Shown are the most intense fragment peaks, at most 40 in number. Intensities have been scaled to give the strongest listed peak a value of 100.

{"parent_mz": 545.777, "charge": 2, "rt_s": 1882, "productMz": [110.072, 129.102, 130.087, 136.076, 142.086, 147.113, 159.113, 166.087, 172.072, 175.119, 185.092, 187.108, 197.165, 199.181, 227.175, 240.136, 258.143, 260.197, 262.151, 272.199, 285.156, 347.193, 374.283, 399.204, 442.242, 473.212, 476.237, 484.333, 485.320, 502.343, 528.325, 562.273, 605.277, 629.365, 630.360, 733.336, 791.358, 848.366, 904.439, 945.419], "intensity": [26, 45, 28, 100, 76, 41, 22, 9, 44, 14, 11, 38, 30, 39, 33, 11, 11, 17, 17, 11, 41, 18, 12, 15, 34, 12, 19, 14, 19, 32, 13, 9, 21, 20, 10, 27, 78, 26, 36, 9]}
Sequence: K[Carboxymethyl]LWEEAEK
Conf.: 75%
Measured neutral mass: 1089.539 Da
Annotated peaks: 129.102 = y1-18 | 130.087 = y1-17 | 147.113 = y1 | 159.113 = a1 | 258.143 = y2-18 | 272.199 = a2 | 347.193 = y3 | 476.237 = y4 | 605.277 = y5 | 791.358 = y6 | 904.439 = y7

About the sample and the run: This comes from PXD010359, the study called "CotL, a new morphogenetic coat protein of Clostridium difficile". The biological material was derived from Clostridioides difficile 630. Sample details: strain: 630; material: spores; extract: total spore proteins, urea 8 M. Proteolysis: trypsin. Note that the data were acquired on Q Exactive HF with HCD fragmentation.